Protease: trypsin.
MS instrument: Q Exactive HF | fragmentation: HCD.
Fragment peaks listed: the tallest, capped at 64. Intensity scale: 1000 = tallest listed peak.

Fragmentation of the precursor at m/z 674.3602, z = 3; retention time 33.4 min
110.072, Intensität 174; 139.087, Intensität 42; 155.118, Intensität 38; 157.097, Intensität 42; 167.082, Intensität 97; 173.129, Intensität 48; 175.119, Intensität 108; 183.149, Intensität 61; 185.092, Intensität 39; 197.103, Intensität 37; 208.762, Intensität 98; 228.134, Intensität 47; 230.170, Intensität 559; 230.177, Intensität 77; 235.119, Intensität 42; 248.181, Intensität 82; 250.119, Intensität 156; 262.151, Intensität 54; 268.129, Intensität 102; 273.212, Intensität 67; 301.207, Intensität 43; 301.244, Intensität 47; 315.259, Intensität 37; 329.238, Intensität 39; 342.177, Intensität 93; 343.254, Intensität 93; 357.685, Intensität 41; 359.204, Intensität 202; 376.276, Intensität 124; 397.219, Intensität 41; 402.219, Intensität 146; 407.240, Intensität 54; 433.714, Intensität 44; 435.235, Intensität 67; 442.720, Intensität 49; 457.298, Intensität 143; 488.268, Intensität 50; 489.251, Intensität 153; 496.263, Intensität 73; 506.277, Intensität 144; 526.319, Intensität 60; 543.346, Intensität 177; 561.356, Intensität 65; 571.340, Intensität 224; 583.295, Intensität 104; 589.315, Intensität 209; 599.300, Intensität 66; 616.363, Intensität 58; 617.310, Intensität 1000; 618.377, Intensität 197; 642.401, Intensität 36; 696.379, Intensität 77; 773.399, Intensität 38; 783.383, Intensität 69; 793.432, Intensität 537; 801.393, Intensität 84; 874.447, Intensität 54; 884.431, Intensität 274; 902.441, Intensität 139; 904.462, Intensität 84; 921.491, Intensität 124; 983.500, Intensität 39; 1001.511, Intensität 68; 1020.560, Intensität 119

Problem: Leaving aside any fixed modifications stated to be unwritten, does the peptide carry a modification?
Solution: Modified: yes (a TMT 6/10/11-plex tag on the N-terminus).

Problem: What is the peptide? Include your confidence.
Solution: (+229.16)-GDSQPSTVVQPLSHPSR
Estimated probability: 99%
Also possible: none close

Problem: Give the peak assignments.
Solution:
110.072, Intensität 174 [imm H]; 139.087, Intensität 42 [?]; 155.118, Intensität 38 [?]; 157.097, Intensität 42 [internal PS-CO]; 167.082, Intensität 97 [internal PS-H2O]; 173.129, Intensität 48 [?]; 175.119, Intensität 108 [y1+]; 183.149, Intensität 61 [?]; 185.092, Intensität 39 [internal PS]; 197.103, Intensität 37 [?]; 208.762, Intensität 98 [?]; 228.134, Intensität 47 [internal VQ]; 230.170, Intensität 559 [intact tag]; 230.177, Intensität 77 [?]; 235.119, Intensität 42 [internal HP]; 248.181, Intensität 82 [?]; 250.119, Intensität 156 [?]; 262.151, Intensität 54 [y2+]; 268.129, Intensität 102 [?]; 273.212, Intensität 67 [?]; 301.207, Intensität 43 [?]; 301.244, Intensität 47 [?]; 315.259, Intensität 37 [?]; 329.238, Intensität 39 [?]; 342.177, Intensität 93 [y3-NH3+]; 343.254, Intensität 93 [?]; 357.685, Intensität 41 [?]; 359.204, Intensität 202 [y3+]; 376.276, Intensität 124 [?]; 397.219, Intensität 41 [y7++]; 402.219, Intensität 146 [b2+]; 407.240, Intensität 54 [?]; 433.714, Intensität 44 [?]; 435.235, Intensität 67 [internal PLSH]; 442.720, Intensität 49 [?]; 457.298, Intensität 143 [?]; 488.268, Intensität 50 [?]; 489.251, Intensität 153 [b3+]; 496.263, Intensität 73 [y4+]; 506.277, Intensität 144 [?]; 526.319, Intensität 60 [?]; 543.346, Intensität 177 [?]; 561.356, Intensität 65 [?]; 571.340, Intensität 224 [?]; 583.295, Intensität 104 [y5+]; 589.315, Intensität 209 [a4+]; 599.300, Intensität 66 [b4-H2O+]; 616.363, Intensität 58 [?]; 617.310, Intensität 1000 [b4+]; 618.377, Intensität 197 [?]; 642.401, Intensität 36 [?]; 696.379, Intensität 77 [y6+]; 773.399, Intensität 38 [a6+]; 783.383, Intensität 69 [b6-H2O+]; 793.432, Intensität 537 [y7+]; 801.393, Intensität 84 [b6+]; 874.447, Intensität 54 [a7+]; 884.431, Intensität 274 [b7-H2O+]; 902.441, Intensität 139 [b7+]; 904.462, Intensität 84 [y8-NH3+]; 921.491, Intensität 124 [y8+]; 983.500, Intensität 39 [b8-H2O+]; 1001.511, Intensität 68 [b8+]; 1020.560, Intensität 119 [y9+]

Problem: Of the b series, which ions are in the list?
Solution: b2, b3, b4, b6, b7 and b8.

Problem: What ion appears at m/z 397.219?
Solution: It is y7++ at m/z 397.219: the last 7 residues (PLSHPSR), charge 2+.

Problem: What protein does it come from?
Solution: Isoform B of Annexin A13 (ANXA13, P27216-2), residues 21 to 37.

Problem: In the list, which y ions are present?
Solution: y1, y2, y3, y4, y5, y6, y7, y8 and y9.